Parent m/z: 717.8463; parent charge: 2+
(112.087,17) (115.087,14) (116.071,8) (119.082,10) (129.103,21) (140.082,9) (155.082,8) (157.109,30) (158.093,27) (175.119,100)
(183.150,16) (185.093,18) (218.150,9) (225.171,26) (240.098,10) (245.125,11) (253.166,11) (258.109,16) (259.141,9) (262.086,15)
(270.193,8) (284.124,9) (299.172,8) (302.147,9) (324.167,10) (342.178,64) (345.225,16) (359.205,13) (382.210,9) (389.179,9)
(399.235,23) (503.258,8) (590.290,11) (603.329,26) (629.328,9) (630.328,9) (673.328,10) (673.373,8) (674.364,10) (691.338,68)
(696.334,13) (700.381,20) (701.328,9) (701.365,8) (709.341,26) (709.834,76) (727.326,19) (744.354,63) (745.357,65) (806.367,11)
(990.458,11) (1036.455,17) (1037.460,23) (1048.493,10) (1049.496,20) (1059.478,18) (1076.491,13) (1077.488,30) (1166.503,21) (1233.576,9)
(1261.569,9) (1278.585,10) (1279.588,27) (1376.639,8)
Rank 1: RLETEDTSGSPSR (very high)
Formula: C56H95N19O25
Precursor mass error: +2.4 ppm
Explained intensity: 46%
Bond coverage: 9 of 12
Stretches of unproven order: T4-E5, G9-S10, P11-S12
Peak labels:
(112.087,17)(Imm-R-NH3) (115.087,14)(none) (116.071,8)(none) (119.082,10)(none) (129.103,21)(none) (140.082,9)(none) (155.082,8)(none) (157.109,30)(y1-H2O) (158.093,27)(y1-NH3) (175.119,100)(y1)
(183.150,16)(none) (185.093,18)(internal-SP) (218.150,9)(none) (225.171,26)(none) (240.098,10)(none) (245.125,11)(y2-NH3) (253.166,11)(b2-NH3) (258.109,16)(none) (259.141,9)(none) (262.086,15)(none)
(270.193,8)(b2) (284.124,9)(none) (299.172,8)(none) (302.147,9)(none) (324.167,10)(none) (342.178,64)(y3-NH3) (345.225,16)(none) (359.205,13)(y3) (382.210,9)(b3-NH3) (389.179,9)(none)
(399.235,23)(b3) (503.258,8)(y5) (590.290,11)(y6) (603.329,26)(none) (629.328,9)(b5) (630.328,9)(none) (673.328,10)(y7-H2O) (673.373,8)(none) (674.364,10)(none) (691.338,68)(y7)
(696.334,13)(none) (700.381,20)(none) (701.328,9)(none) (701.365,8)(none) (709.341,26)(none) (709.834,76)(none) (727.326,19)(b6-NH3) (744.354,63)(b6) (745.357,65)(none) (806.367,11)(y8)
(990.458,11)(none) (1036.455,17)(y10) (1037.460,23)(none) (1048.493,10)(a10) (1049.496,20)(none) (1059.478,18)(none) (1076.491,13)(b10) (1077.488,30)(none) (1166.503,21)(none) (1233.576,9)(none)
(1261.569,9)(none) (1278.585,10)(y12) (1279.588,27)(none) (1376.639,8)(none)

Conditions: Sample species: Mus musculus. Sample details: strain: C57BL/6J; material: isolated lung alveolar type 2 cells; genotype: Sftpc I73T knock-in (I73T/CreERT). enzyme=trypsin. Spectra were acquired by HCD fragmentation; the instrument was Q Exactive HF.